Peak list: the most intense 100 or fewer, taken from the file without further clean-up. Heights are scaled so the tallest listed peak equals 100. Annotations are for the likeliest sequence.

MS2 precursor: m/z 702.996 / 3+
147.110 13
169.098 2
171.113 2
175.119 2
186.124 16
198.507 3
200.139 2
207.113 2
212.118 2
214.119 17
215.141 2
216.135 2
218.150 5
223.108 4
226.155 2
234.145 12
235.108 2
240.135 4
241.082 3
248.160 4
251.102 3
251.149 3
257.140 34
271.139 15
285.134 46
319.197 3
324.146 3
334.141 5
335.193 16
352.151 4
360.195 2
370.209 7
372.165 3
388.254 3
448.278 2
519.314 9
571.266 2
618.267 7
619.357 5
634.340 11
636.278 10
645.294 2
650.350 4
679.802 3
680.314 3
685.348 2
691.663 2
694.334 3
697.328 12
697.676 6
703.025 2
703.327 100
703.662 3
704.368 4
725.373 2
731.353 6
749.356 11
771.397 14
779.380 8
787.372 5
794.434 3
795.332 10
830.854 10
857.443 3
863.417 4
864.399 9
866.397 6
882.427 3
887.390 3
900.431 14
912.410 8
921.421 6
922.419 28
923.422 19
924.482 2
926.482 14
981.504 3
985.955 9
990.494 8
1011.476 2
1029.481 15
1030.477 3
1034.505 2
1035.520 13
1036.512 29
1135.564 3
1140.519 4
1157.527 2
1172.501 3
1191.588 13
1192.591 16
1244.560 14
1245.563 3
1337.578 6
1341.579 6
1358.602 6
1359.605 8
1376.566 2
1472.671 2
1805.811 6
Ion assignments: {"147.110": "y1+ +K", "234.145": "y2+ +S", "335.193": "y3+ +T", "448.278": "y4+ +L", "519.314": "y5+ +A", "634.340": "y6+ +D", "771.397": "y7+ +H", "900.431": "y8+ +E", "1029.481": "y9+ +E", "1157.527": "y10+ +Q", "1244.560": "y11+ +S", "1358.602": "y12+ +N", "679.802": "y12++", "285.134": "b2+ +HF", "372.165": "b3+ +S", "636.278": "b5+ +YT", "749.356": "b6+ +L", "863.417": "b7+ +N", "216.135": "y2-H2O+", "882.427": "y8-H2O+", "1011.476": "y9-H2O+", "1140.519": "y10-NH3+", "1341.579": "y12-NH3+", "1805.811": "y16-NH3+", "618.267": "b5-H2O+", "731.353": "b6-H2O+", "257.140": "a2+", "697.328": "prec-NH3+++", "207.113": "int(FS-CO)", "223.108": "int(SY-CO)", "235.108": "int(FS)", "251.102": "int(SY)", "334.141": "int(SYT-H2O)", "352.151": "int(SYT)", "1030.477": "y9+ iso1", "1245.563": "y11+ iso1", "1359.605": "y12+ iso1"}
Sequence: HFSYTLNSQEEHDALTSK
Posterior probability: 99%
Chemical formula: C91H135N25O33; Theoretical neutral mass: 2105.9654 Da; Explained intensity: 40%; Bonds covered: 15 of 17; Source protein: S-adenosylmethionine-dependent methyltransferase-like protein (SMACR_01917, A0A8S8ZDW9); Location: 232-249; Species: Sordaria macrospora; Precursor neutral mass: 2105.966 Da
Looks chimeric with: NVGVLGC[+57.0215]TGSVGQR/2 at m/z 702.36, with y1+ 175.119, b2+ 214.119, b3+ 271.139, y3+ 360.195, b4+ 370.209, y7+ 704.368, y8+ 864.399, y9+ 921.421, y10+ 1034.505

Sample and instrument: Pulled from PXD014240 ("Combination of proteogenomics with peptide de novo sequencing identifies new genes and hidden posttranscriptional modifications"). The biological source of the sample is Sordaria macrospora. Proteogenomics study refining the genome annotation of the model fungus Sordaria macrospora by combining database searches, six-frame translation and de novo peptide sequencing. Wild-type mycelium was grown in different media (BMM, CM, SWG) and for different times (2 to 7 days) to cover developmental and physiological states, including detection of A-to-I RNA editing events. Sample details: strain: R19027 (wild type); genotype: wild type; genome: PRJNA391581; material: mycelium; time: 7 days; medium: BMM liquid medium; method: trypsin digestion, pH 8. For digestion, trypsin was used.